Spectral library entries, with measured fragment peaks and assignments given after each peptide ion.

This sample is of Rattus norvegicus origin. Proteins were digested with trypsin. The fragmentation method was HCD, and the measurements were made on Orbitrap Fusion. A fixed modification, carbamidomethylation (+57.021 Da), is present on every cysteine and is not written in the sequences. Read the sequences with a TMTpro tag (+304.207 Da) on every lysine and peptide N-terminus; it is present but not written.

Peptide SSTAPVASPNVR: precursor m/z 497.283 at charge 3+
BEGIN PEAKS
125.071 ... 45
141.103 ... 40 int(AP-CO)
153.066 ... 68
156.077 ... 32
157.098 ... 34 int(SP-CO)
158.093 ... 79 y1-NH3
159.077 ... 37 int(AS)
167.082 ... 37 int(SP-H2O)
169.098 ... 43 int(AP)
169.134 ... 831 int(PV-CO)
175.119 ... 289 y1
184.108 ... 46 int(PN-CO)
185.092 ... 36 int(SP)
186.124 ... 44 int(NV-CO)
195.077 ... 51
197.129 ... 251 int(PV)
212.103 ... 250 int(PN)
213.088 ... 33
214.119 ... 46 int(NV)
230.171 ... 89
233.181 ... 35
243.146 ... 54 y4++
257.161 ... 58 y2-NH3
259.093 ... 38
268.166 ... 90 int(APV)
272.172 ... 44
272.656 ... 101
274.188 ... 58 y2
283.177 ... 35
305.215 ... 199 cleaved tag
311.172 ... 116 int(PNV)
323.226 ... 33
355.198 ... 36 int(PVAS)
364.252 ... 43 a1
371.204 ... 91 y3-NH3
388.231 ... 38 y3
392.247 ... 269 b1
451.231 ... 72
451.285 ... 54 a2
451.321 ... 162
461.269 ... 138 b2-H2O
468.258 ... 233 y4-NH3
469.242 ... 31
479.280 ... 270 b2
485.284 ... 357 y4
534.322 ... 39
536.301 ... 140
542.306 ... 31
544.306 ... 42
552.332 ... 154 a3
555.290 ... 55 y5-NH3
562.317 ... 510 b3-H2O
562.354 ... 31
572.316 ... 362 y5
579.345 ... 60
580.328 ... 619 b3
607.338 ... 66
623.370 ... 269 a4
625.344 ... 86 y6-H2O
633.354 ... 142 b4-H2O
643.354 ... 999 y6
651.365 ... 722 b4
742.422 ... 469 y7
839.474 ... 299 y8
END PEAKS
Confidence in the match: 0.99

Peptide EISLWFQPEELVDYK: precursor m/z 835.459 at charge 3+
BEGIN PEAKS
120.081 ... 658 immonium F
136.076 ... 63 immonium Y
159.092 ... 949 immonium W
165.103 ... 87
185.165 ... 22
187.087 ... 94
199.108 ... 434 int(PE-CO)
209.092 ... 65 int(PE-H2O)
215.140 ... 45 int(EL-CO)
227.103 ... 617 int(PE)
230.171 ... 151
232.178 ... 36
233.181 ... 72
241.082 ... 77 int(EE-H2O)
243.135 ... 37 int(EL)
259.093 ... 153 int(EE)
276.135 ... 124 int(FQ)
305.215 ... 121 cleaved tag
306.161 ... 60 int(WF-CO)
314.150 ... 45
328.151 ... 46
334.156 ... 26 int(WF)
338.135 ... 84 int(PEE-H2O)
354.167 ... 51 int(EEL-H2O)
356.146 ... 698 int(PEE)
372.177 ... 63 int(EEL)
388.288 ... 57
406.262 ... 111 a1
434.258 ... 479 b1
441.235 ... 60
451.321 ... 541 y1
467.178 ... 44
467.273 ... 40
469.230 ... 195 int(PEEL)
504.235 ... 83
519.347 ... 62 a2
547.342 ... 313 b2
614.385 ... 514 y2
616.364 ... 200 b3-H2O
634.375 ... 614 b3
680.394 ... 85
683.325 ... 60 int(PEELVD)
701.452 ... 49
711.401 ... 23 y3-H2O
719.464 ... 153 a4
729.411 ... 466 y3
729.448 ... 240 b4-H2O
747.458 ... 999 b4
779.464 ... 109
780.467 ... 139
804.477 ... 47
816.481 ... 22
828.480 ... 223 y4
889.546 ... 56
905.545 ... 162 a5
933.539 ... 396 b5
941.563 ... 53 y5
951.548 ... 48
1052.606 ... 59 y6-H2O
1071.608 ... 22
1080.606 ... 130 b6
1097.632 ... 56
1208.666 ... 112 b7
1296.700 ... 63 y8
END PEAKS
Confidence in the match: 0.99

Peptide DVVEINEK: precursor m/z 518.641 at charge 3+
BEGIN PEAKS
120.081 ... 42
136.076 ... 522
159.844 ... 25
167.056 ... 32
181.061 ... 29
187.542 ... 29
194.883 ... 27
197.129 ... 65
212.103 ... 39
225.124 ... 32
225.591 ... 351
226.083 ... 39
228.135 ... 101 int(IN)
229.119 ... 40 int(VE)
230.171 ... 171
233.181 ... 101
233.825 ... 27
237.201 ... 31
279.134 ... 35
299.062 ... 50
302.821 ... 28
303.345 ... 67
305.215 ... 253 cleaved tag
330.146 ... 45
337.540 ... 30
388.288 ... 107
390.304 ... 63
398.678 ... 28
418.299 ... 340
420.242 ... 999 b1
451.321 ... 522 y1
474.302 ... 28
491.316 ... 182 a2
502.526 ... 27
509.144 ... 29
547.342 ... 439
562.352 ... 34 y2-H2O
580.364 ... 129 y2
587.298 ... 28
590.383 ... 126 a3
618.380 ... 731 b3
677.379 ... 165 y3-NH3
694.406 ... 182 y3
719.427 ... 114 a4
747.422 ... 824 b4
758.437 ... 205
790.462 ... 42 y4-NH3
807.489 ... 38 y4
814.983 ... 32
815.643 ... 37
860.505 ... 33 b5
877.967 ... 35
947.049 ... 29
1113.780 ... 31
1234.477 ... 33
1400.607 ... 33
END PEAKS
Confidence in the match: 0.99